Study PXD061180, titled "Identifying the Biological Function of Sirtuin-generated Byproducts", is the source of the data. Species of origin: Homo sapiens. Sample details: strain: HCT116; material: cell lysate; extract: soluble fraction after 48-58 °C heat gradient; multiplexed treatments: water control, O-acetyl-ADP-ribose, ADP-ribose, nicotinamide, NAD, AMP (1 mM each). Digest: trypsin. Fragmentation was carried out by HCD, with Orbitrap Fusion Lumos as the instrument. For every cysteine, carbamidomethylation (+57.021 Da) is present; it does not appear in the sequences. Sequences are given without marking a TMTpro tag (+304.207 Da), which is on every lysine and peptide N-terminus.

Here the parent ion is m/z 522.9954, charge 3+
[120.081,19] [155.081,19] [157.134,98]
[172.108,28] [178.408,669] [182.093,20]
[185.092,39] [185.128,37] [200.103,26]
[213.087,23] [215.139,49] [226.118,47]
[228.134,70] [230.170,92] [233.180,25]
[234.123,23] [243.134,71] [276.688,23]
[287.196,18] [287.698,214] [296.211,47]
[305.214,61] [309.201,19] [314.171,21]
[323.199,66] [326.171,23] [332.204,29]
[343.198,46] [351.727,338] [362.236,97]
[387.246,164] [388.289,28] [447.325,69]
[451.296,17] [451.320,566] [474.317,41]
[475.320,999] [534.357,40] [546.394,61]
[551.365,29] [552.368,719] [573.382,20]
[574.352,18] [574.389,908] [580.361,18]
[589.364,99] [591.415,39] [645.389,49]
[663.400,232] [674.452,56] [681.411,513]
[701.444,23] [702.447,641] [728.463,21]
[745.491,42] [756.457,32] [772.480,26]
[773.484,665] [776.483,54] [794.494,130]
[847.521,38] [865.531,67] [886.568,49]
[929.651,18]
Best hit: GLVQALQ(deam)TK
Posterior probability: 99%
Formula: C58[13C]14H125N13[15N]4O20
Monoisotopic mass: 1565.9638 Da
Precursor error: +0.4 ppm
Bond coverage: 8 of 8
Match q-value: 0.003
Taxon: Homo sapiens
Measured neutral mass: 1565.964 Da
Order taken from the database: none
Peak labels: 451.320: y1 | 552.368: y2 | 276.688: y2++ | 681.411: y3 | 794.494: y4 | 865.531: y5 | 362.236: b1 | 475.320: b2 | 574.389: b3 | 702.447: b4 | 773.484: b5 | 886.568: b6 | 534.357: y2-H2O | 663.400: y3-H2O | 332.204: y3-H2O++ | 776.483: y4-H2O | 847.521: y5-H2O | 756.457: b5-NH3 | 447.325: a2 | 546.394: a3 | 674.452: a4 | 745.491: a5 | 157.134: int. AL-CO | 172.108: int. QA-CO | 185.128: int. AL | 200.103: int. QA | 215.139: int. LQ(deam)-CO | 228.134: int. VQ | 243.134: int. LQ(deam) | 314.171: int. ALQ(deam) | 305.214: whole tag